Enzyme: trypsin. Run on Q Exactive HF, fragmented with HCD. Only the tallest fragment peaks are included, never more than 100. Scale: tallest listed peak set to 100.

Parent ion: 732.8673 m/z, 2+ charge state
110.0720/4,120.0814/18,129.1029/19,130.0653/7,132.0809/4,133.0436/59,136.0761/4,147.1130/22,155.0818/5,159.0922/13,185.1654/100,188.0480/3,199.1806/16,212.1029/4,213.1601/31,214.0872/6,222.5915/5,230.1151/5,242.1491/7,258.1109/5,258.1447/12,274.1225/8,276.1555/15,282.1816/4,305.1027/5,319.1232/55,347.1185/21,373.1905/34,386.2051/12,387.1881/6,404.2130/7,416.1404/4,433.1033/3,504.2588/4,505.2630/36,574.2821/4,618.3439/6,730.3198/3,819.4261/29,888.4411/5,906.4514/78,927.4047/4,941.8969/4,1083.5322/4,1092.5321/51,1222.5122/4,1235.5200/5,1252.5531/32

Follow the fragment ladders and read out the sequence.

The neutral mass of the precursor (m/z 732.8673, 2+) is 1463.720 Da.

y series, C-terminal end first, starting from the mass of water plus a proton (19.018):
y1 147.1130: +128.0952 = K
y2 276.1555: +129.0425 = E
y3 404.2130: +128.0575 = Q
y4 505.2630: +101.0500 = T
y5 618.3439: +113.0809 = L/I
y7 819.4261: +201.0822 = possibly N + S (order not shown)
y8 906.4514: +87.0253 = S
y9 1092.5321: +186.0807 = W
y10 1252.5531: +160.0210 = C(+57.02)
What is left from the last y ion to MH+: 212.17 = a gap, left open

Stepping through the b ions from the N-terminus, beginning from a proton (1.007):
b2 213.1601: +212.1528 = possibly L/I + V (order not shown)
b3 373.1905: +160.0304 = C(+57.02)

So far the sequence reads <gap 212.1528>C[+57.0215]WS<gap 201.0822>LTQEK, with masses in place of the unread parts. Any L could be I.

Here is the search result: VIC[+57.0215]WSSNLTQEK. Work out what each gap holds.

The gap of 212.1528 is VI, calculated 212.152.
The gap of 201.0822 is SN, calculated 201.075.
Total: 1463.708 Da calculated, 1463.720 Da from the precursor.

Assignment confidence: 99%
Assignments: 129.10 = y1-H2O | 133.04 = immonium C(cam) | 147.11 = y1 | 159.09 = immonium W | 185.17 = a2 | 212.10 = int. TQ-H2O | 213.16 = b2 | 230.12 = int. TQ | 258.11 = int. QE | 258.14 = y2-H2O | 274.12 = int. IC[+57.0215] | 276.16 = y2 | 319.12 = int. C[+57.0215]W-CO | 347.12 = int. C[+57.0215]W | 373.19 = b3 | 386.21 = y3-H2O | 387.19 = y3-NH3 | 404.21 = y3 | 505.26 = y4 | 618.34 = y5 | 819.43 = y7 | 888.44 = y8-H2O | 906.45 = y8 | 1092.53 = y9 | 1252.55 = y10